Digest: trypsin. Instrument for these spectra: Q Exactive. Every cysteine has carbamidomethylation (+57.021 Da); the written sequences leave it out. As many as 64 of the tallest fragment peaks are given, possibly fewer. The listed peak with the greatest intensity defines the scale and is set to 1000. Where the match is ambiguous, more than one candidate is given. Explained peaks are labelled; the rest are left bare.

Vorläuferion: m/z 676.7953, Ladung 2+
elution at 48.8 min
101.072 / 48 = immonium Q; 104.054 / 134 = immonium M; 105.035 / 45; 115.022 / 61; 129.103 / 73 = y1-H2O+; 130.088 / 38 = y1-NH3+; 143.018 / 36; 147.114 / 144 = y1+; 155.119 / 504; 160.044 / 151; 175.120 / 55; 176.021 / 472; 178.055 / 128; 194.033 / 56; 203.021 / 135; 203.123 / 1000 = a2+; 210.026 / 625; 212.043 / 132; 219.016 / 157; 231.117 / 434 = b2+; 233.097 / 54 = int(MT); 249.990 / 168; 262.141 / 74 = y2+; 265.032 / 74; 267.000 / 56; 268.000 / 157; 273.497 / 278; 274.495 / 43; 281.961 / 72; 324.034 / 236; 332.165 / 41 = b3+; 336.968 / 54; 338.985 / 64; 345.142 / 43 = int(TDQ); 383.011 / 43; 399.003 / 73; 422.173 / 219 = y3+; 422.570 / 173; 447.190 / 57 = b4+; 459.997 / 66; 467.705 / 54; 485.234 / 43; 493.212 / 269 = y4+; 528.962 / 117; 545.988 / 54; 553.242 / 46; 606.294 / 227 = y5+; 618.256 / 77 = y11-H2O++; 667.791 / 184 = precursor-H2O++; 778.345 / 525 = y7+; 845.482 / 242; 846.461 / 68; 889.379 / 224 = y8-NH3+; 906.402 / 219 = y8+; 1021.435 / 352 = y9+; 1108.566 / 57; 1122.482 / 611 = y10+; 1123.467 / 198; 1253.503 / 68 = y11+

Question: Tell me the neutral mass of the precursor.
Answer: Subtract 1.00728 from the m/z and multiply the result by 2: 1351.576 Da.

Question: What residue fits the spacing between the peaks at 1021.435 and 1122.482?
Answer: Measured gap 101.047 versus residue mass 101.048: a match to threonine (T).

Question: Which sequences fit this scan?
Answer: {"VMTDQGDIACDK": 0.99}